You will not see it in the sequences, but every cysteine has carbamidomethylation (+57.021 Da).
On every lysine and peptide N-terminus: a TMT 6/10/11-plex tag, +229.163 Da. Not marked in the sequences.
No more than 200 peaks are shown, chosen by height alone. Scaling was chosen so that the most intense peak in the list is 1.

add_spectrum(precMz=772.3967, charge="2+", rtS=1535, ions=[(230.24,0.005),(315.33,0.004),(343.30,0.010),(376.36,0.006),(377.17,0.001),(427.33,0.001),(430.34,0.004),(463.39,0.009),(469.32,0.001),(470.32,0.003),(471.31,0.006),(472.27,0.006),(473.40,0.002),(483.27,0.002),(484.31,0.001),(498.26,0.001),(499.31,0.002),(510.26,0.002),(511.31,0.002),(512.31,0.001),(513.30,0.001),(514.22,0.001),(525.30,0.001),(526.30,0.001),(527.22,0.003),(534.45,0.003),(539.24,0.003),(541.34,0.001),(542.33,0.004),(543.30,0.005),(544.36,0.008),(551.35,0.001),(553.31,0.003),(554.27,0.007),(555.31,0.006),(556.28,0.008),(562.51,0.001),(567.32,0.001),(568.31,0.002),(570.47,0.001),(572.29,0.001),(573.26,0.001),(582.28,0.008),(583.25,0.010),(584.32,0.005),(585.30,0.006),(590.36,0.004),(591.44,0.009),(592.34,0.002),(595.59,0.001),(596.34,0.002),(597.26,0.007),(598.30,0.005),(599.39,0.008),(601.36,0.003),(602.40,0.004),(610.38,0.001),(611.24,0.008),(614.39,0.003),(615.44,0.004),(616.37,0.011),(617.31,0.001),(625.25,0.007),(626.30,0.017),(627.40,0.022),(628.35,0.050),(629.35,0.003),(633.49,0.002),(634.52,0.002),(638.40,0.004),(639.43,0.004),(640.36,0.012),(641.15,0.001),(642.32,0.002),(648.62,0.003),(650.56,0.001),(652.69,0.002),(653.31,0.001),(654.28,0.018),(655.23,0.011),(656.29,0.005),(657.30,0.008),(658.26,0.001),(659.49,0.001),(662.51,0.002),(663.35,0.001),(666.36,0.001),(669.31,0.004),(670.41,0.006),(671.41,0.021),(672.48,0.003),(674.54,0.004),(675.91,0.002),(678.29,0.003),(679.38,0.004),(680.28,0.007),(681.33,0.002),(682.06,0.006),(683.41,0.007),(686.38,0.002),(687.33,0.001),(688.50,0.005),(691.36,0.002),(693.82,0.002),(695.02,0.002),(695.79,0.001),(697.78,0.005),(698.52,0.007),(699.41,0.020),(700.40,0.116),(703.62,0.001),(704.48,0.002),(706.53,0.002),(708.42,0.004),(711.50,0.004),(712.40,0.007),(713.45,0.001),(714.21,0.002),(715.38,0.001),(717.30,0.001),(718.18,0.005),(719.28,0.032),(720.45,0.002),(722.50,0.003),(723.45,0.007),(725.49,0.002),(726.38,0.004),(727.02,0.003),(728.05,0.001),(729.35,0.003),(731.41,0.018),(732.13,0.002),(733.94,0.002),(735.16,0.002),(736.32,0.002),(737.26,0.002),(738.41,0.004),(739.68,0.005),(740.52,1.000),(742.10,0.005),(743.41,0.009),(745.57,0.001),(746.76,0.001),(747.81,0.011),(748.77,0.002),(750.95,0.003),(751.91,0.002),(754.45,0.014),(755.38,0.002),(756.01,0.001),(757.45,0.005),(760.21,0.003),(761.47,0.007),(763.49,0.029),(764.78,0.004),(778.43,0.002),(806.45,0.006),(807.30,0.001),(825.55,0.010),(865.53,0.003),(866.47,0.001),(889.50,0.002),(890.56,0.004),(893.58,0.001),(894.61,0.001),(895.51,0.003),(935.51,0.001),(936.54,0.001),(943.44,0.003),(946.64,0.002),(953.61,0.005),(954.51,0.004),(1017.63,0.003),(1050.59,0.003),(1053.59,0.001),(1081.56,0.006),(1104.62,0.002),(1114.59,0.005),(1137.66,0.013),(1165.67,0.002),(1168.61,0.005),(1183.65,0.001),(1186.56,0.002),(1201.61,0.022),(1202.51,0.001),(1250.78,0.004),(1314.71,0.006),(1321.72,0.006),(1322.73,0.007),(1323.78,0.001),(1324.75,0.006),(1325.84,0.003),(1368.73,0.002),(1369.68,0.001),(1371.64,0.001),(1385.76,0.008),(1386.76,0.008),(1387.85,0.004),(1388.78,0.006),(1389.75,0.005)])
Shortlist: {"ISCESM(+15.99)GASK": 0.60}
Assignments:
| m/z | ion |
|---|---|
| 719.28 | b4+ |
| 763.49 | prec-H2O++ |
| 1201.61 | y9+ |
| 1202.51 | y9+ 13C |

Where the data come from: This one is from Homo sapiens. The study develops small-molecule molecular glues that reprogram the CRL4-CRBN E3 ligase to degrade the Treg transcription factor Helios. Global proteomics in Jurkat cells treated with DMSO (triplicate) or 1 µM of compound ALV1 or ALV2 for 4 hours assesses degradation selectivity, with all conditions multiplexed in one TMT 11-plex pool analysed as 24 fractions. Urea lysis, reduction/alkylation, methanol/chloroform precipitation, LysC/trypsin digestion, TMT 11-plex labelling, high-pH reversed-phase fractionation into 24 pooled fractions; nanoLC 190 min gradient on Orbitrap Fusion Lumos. The sample: run type: fraction series; strain: Jurkat; material: cells; health: T-cell acute lymphoblastic leukemia cell line; time: 4 hours; tmt channels: vehicle (DMSO) x3, ALV1 1 µM, ALV2 1 µM; fraction: 12. For digestion, trypsin was used. Instrument: Orbitrap Fusion Lumos (fragmentation by CID). Fragment m/z values are accurate only to about 0.5.